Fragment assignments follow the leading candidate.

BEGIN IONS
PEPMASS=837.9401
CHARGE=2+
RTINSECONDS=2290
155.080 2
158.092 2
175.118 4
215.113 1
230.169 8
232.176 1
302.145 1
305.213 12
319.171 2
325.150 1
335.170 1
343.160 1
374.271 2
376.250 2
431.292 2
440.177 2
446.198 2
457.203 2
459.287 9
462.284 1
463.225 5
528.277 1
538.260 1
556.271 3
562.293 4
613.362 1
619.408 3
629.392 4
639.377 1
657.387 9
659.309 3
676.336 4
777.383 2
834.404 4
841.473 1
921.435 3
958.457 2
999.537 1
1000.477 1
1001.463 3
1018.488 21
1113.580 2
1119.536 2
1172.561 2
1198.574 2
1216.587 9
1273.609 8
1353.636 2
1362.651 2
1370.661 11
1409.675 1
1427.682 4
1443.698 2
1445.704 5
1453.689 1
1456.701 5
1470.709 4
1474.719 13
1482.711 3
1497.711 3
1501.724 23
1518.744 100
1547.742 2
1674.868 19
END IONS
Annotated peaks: y_1-NH3 = 158.092, y_1 = 175.118, y_2-NH3 = 215.113, y_3-NH3 = 302.145, whole tag = 305.213, y_3 = 319.171, int(TPSG) = 343.160, a_1 = 374.271, a_2 = 431.292, y_5-NH3 = 446.198, int(PSGTN) = 457.203, b_2 = 459.287, y_5 = 463.225, int(PSGTNV) = 556.271, y_6 = 562.293, a_4 = 629.392, b_4-H2O = 639.377, b_4 = 657.387, y_7-NH3 = 659.309, y_7 = 676.336, y_8 = 777.383, y_9 = 834.404, b_6 = 841.473, y_10 = 921.435, b_8 = 999.537, y_11-H2O = 1000.477, y_11-NH3 = 1001.463, y_11 = 1018.488, b_9 = 1113.580, y_12 = 1119.536, y_13-H2O = 1198.574, y_13 = 1216.587, y_14 = 1273.609, precursor = 1674.868
Sequence: [+304.2071]-PGPTPSGTNVGSSGR
How sure: confident, 99%
Modifications: a TMTpro tag on the N-terminus | Formula: C63[13C]7H116N20[15N]2O25 | Monoisotopic mass: 1673.8658 Da | Mass error: -0.1 ppm | Explained intensity: 42% | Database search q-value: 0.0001 | Precursor neutral mass: 1673.866 Da | Order not shown by the fragments: G11-S12, S13-G14

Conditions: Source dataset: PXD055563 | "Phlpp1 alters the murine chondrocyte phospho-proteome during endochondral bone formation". The sample was obtained from Mus musculus. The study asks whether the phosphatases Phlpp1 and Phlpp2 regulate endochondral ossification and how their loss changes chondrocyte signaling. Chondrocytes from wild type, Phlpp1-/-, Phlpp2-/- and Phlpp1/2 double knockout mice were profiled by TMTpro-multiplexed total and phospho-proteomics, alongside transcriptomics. The peptides result from digestion with trypsin. Data were collected on Orbitrap Fusion Lumos.